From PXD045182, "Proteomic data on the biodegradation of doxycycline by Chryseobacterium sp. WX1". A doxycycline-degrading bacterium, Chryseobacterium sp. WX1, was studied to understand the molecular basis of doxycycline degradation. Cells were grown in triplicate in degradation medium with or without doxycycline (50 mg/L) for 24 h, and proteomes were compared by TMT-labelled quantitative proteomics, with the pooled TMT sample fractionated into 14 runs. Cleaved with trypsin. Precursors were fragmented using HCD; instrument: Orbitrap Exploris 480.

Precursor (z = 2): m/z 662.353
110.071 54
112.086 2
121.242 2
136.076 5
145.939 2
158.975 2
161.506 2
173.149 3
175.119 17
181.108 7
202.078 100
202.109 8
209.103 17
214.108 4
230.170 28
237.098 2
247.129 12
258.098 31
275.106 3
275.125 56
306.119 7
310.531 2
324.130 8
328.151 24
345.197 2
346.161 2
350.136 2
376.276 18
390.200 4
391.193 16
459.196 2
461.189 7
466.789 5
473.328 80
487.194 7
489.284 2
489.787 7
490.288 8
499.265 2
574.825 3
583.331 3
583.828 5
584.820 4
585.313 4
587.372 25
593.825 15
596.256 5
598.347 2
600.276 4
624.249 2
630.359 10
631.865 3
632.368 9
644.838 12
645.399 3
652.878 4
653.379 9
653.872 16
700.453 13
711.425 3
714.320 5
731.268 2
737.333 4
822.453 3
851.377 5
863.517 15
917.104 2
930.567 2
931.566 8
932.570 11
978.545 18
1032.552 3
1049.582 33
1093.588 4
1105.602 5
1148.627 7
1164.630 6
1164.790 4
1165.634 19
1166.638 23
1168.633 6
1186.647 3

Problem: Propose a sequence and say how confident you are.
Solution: HHADYLNPK(+229.16)
Confidence in the match: firm, 99%

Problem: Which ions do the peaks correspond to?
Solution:
  376.276 y1 +K(+229.16)
  473.328 y2 +P
  587.372 y3 +N
  700.453 y4 +L
  863.517 y5 +Y
  978.545 y6 +D
  1049.582 y7 +A
  1186.647 y8 +H
  593.825 y8 2+
  275.125 b2 +HH
  346.161 b3 +A
  461.189 b4 +D
  624.249 b5 +Y
  737.333 b6 +L
  851.377 b7 +N
  1032.552 y7-NH3
  1168.633 y8-H2O
  584.820 y8-H2O 2+
  585.313 y8-NH3 2+
  328.151 b3-H2O
  247.129 a2
  596.256 a5
  181.108 internal HA-CO
  209.103 internal HA
  324.130 internal HAD
  350.136 internal ADY
  487.194 internal HADY
  110.071 immonium H
  136.076 immonium Y
  230.170 cleaved tag

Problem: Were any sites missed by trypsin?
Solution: It has none.

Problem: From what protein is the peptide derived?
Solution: Decarboxylase (EG352_03160, A0AAD0YXW8, Chryseobacterium indologenes), residues 352 to 360 (shared; other genes: 1).

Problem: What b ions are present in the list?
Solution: b2, b3, b4, b5, b6 and b7.